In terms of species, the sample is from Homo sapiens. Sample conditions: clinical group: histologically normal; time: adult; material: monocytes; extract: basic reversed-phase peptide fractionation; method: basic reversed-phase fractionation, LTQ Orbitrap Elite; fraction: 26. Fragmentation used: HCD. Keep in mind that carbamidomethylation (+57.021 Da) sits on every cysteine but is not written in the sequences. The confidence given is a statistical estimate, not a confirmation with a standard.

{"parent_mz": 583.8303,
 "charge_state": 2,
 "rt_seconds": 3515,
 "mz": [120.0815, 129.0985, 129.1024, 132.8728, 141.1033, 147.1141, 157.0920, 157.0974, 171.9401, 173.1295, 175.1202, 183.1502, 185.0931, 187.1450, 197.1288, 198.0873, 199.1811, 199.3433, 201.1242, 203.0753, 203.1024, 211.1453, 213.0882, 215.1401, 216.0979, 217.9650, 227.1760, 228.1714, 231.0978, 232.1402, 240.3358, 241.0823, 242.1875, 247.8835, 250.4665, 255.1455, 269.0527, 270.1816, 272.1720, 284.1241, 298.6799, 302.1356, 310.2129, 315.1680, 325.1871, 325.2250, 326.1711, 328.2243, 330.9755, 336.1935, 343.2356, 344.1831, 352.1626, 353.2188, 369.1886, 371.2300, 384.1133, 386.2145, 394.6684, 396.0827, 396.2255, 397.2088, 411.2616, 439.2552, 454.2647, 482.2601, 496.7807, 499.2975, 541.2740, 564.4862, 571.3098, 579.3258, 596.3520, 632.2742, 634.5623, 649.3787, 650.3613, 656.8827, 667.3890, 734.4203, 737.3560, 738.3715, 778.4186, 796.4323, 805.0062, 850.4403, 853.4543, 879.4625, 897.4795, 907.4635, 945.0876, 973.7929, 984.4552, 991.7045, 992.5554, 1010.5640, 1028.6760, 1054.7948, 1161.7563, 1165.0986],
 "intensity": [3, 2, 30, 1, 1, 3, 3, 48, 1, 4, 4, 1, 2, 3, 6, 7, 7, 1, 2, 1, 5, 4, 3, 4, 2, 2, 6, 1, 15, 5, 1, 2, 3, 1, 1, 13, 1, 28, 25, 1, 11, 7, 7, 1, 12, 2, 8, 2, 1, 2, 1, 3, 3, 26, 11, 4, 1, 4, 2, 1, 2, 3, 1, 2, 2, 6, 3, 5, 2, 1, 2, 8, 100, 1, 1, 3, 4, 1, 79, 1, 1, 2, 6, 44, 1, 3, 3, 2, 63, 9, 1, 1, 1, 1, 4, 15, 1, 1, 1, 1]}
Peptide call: [+43.0058]-LLTEAPLNPR, confident, 99%
Modified residues: carbamylation on the N-terminus
Calculated monoisotopic mass: 1165.6455 Da
Precursor error: +0.4 ppm
Matched intensity: 81%
Bond coverage: 9 of 9
Protein match: Alpha-centractin (ACTR1A, P61163)
Taxon: Homo sapiens
Residues whose order the peaks leave open: none
What each peak is: 129.1024 -> a1, 157.0974 -> b1, 175.1202 -> y1, 183.1502 -> internal-PL-CO, 187.1450 -> internal-LT-CO, 197.1288 -> internal-LT-H2O, 203.1024 -> internal-TE-CO, 211.1453 -> internal-PL, 213.0882 -> internal-TE-H2O, 215.1401 -> internal-LT, 231.0978 -> internal-TE, 242.1875 -> a2, 255.1455 -> y2-NH3, 270.1816 -> b2, 272.1720 -> y2, 284.1241 -> internal-TEA-H2O, 298.6799 -> y5²⁺, 302.1356 -> internal-TEA, 325.1871 -> internal-PLN, 326.1711 -> internal-LTE-H2O, 343.2356 -> a3, 344.1831 -> internal-LTE, 353.2188 -> b3-H2O, 369.1886 -> y3-NH3, 371.2300 -> b3, 386.2145 -> y3, 396.2255 -> internal-APLN, 482.2601 -> b4-H2O, 496.7807 -> y9-H2O²⁺, 499.2975 -> y4, 571.3098 -> b5, 579.3258 -> y5-NH3, 596.3520 -> y5, 667.3890 -> y6, 778.4186 -> y7-H2O, 796.4323 -> y7, 879.4625 -> y8-H2O, 897.4795 -> y8, 1010.5640 -> y9